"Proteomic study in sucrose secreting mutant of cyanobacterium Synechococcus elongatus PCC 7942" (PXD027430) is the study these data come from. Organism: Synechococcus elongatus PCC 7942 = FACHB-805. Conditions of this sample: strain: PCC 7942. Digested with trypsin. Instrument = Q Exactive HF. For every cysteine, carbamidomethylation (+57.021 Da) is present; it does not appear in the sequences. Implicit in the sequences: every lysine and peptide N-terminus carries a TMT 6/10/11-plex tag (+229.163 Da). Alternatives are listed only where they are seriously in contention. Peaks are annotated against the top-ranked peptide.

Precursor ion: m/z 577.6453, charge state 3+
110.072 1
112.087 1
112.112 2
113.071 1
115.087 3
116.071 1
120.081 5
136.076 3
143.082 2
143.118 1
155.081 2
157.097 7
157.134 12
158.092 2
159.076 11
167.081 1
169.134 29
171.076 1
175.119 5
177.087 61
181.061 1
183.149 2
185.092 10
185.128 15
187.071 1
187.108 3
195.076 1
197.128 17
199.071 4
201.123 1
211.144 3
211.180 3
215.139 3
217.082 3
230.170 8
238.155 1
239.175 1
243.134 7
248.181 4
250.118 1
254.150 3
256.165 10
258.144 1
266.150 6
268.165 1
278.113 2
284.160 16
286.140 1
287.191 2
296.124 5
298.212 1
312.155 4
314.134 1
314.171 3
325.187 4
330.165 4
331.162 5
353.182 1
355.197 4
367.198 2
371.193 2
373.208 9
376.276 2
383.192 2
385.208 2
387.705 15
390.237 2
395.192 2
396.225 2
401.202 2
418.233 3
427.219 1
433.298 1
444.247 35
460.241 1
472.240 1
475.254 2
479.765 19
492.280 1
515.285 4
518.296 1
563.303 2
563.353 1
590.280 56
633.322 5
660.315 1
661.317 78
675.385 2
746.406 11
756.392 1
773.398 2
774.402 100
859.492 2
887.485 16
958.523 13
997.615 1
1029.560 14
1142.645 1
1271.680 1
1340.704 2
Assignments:
y2 177.087
y4 373.208
y5 460.241
y8 773.398
b1 287.191
b2 418.233
b3 475.254
b4 590.280
b5 661.317
b6 774.402
b7 887.485
b8 958.523
b9 1029.560
b10 1142.645
b11 1271.680
y2-H2O 159.076
y3-H2O 258.144
y4-H2O 355.197
b6-H2O 756.392
b12-H2O 1340.704
a2 390.237
a5 633.322
a6 746.406
a7 859.492
int. AA-CO 115.087
int. AA 143.082
int. SP-CO 157.097
int. AL-CO 157.134
int. SP-H2O 167.081
int. PV-CO 169.134
int. SP 185.092
int. AL 185.128
int. DA 187.071
int. VS 187.108
int. PV 197.128
int. ES-H2O 199.071
int. LE-CO 215.139
int. ES 217.082
int. LE 243.134
int. LAA 256.165
int. SPV-H2O 266.150
int. SPV 284.160
int. ESP-H2O 296.124
int. ALL 298.212
int. LES-H2O 312.155
int. ESP 314.134
int. ALE 314.171
int. LES 330.165
int. SPVS 371.193
int. AALE 385.208
int. ALES 401.202
int. LESP 427.219
tag ion 230.170
Proposed peptide: GMGDALLAALESPVSA - 0.99
Modified residues: only the fixed ones
Chemical formula: C72[13C]4H128N17[15N]O25S
Monoisotopic mass: 1729.9123 Da
Mass error: +1.0 ppm
Bond coverage: 13 of 15
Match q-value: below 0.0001
From protein: 3-isopropylmalate dehydrogenase (leuB, Q31N34)
Residues: 350-365
Taxon: Synechococcus elongatus
Order not shown by the fragments: P13-V14, S15-A16